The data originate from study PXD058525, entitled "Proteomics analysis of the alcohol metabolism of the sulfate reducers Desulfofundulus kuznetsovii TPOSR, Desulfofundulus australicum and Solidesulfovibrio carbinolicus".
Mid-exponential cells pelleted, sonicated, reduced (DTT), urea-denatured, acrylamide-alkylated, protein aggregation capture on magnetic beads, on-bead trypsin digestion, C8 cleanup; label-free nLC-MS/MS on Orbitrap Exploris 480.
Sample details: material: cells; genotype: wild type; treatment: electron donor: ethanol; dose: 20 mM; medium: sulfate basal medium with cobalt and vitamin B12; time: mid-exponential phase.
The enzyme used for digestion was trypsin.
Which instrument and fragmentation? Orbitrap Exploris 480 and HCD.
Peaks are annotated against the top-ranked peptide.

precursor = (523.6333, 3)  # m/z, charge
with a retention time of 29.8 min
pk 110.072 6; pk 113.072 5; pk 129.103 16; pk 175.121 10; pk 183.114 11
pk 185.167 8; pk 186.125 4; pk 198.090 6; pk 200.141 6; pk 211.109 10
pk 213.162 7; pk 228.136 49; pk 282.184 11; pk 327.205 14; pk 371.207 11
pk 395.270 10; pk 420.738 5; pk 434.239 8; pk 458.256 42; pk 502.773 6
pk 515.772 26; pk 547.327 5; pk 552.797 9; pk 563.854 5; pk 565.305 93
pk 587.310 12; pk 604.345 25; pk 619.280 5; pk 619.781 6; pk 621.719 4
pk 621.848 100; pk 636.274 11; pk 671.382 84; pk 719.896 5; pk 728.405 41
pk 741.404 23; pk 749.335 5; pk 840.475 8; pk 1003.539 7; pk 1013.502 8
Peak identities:
175.121,y1
185.167,int VL-CO
200.141,a2
211.109,b2-NH3
213.162,int VL
228.136,b2
327.205,b3
458.256,y8++
515.772,y9++
565.305,y10++
621.848,y11++
671.382,y12++
719.896,y13-NH3++
728.405,y13++
1013.502,y9-NH3
Candidate: LNVLVDAAELEARR (prob. 0.99)
Molecular formula: C67H117N21O22; Matched intensity: 69%; Cleavages seen: 7 of 13; Protein: Dihydroxy-acid dehydratase (ilvD, A0A4P6HF65); Position in protein: 508-521